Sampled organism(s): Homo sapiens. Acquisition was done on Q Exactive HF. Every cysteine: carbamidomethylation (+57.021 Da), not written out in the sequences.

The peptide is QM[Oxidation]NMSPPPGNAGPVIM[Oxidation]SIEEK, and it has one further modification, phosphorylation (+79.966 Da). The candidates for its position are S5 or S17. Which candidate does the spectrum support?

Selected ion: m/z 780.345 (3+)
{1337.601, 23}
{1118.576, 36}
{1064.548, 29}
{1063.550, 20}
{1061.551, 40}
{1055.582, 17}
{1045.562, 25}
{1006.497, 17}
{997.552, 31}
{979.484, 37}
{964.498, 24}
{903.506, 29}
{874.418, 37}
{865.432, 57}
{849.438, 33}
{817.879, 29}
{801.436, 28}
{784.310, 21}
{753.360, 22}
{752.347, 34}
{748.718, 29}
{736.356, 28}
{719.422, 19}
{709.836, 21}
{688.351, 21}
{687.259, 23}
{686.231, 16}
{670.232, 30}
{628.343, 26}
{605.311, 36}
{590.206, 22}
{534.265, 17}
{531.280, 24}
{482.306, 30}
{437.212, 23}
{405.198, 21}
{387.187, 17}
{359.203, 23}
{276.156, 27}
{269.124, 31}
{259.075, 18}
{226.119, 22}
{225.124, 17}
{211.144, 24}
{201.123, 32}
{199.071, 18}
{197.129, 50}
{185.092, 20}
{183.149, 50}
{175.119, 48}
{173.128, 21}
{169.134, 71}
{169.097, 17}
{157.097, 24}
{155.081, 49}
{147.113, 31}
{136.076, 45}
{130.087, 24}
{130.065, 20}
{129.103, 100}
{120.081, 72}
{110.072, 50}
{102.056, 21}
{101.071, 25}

The modification lies on S5, hence QM[Oxidation]NMS[Phospho]PPPGNAGPVIM[Oxidation]SIEEK. What is seen for y7 at 865.432, y9 at 1061.551 and y10 at 1118.576 fits S5 and does not fit S17.

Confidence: good
Could also be: QMNM[Oxidation]S[Phospho]PPPGNAGPVIM[Oxidation]SIEEK, speculative
Labelled peaks for the leading candidate:
y1-H2O	129.103
y7	865.432
y9	1061.551
y10	1118.576
y5	605.311
y6	752.347
y1	147.113
PGN internal	269.124
y9-CH4SO	997.552
y7-CH4SO	801.436
y2	276.156
a1	101.071
y9^2	531.280
y8	964.498
y1-NH3	130.087
PPGNA internal	437.212
b6-H3PO4	687.259
AGP internal	226.119
b5-H3PO4	590.206
y6 isotope	753.360
b7-H3PO4	784.310
y6-CH4SO	688.351
Imm-E	102.056
y3	405.198
y2-NH3^2	130.065
b2-NH3	259.075
y3-H2O	387.187
PPPGNA internal	534.265